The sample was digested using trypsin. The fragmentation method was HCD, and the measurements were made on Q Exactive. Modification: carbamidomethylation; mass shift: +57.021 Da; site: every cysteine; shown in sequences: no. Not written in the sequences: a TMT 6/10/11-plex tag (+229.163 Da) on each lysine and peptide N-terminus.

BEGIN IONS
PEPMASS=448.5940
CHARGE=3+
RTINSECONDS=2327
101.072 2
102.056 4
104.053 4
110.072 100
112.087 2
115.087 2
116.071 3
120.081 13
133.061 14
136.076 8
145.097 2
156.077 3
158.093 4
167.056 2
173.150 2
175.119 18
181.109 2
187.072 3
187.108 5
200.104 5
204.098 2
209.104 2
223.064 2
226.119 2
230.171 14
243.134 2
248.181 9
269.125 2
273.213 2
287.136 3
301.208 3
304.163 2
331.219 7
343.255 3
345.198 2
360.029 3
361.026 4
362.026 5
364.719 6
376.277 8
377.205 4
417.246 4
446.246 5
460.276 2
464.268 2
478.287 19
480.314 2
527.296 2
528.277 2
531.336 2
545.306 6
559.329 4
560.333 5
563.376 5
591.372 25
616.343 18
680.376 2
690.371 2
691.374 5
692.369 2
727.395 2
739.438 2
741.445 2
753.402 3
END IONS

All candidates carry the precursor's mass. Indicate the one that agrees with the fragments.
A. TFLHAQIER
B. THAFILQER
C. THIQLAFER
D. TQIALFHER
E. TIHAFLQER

Option: A; peptide: TFLHAQIER. Matched b and y ions by option: 12 for A, 4 for B, 4 for C, 3 for D and 5 for E.

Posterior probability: 99%
Fragment annotation: Q immonium 101.07, E immonium 102.06, H immonium 110.07, R-NH3 immonium 112.09, F immonium 120.08, y1-NH3+ 158.09, y1+ 175.12, internal HA-CO 181.11, internal AQ 200.10, internal HA 209.10, whole tag 230.17, internal IE 243.13, y2-NH3+ 287.14, y2+ 304.16, b1+ 331.22, b4++ 364.72, y6++ 377.21, y3+ 417.25, b2-H2O+ 460.28, b6++ 464.27, b2+ 478.29, y4-H2O+ 527.30, y4-NH3+ 528.28, y4+ 545.31, a3+ 563.38, b3+ 591.37, y5+ 616.34, y6+ 753.40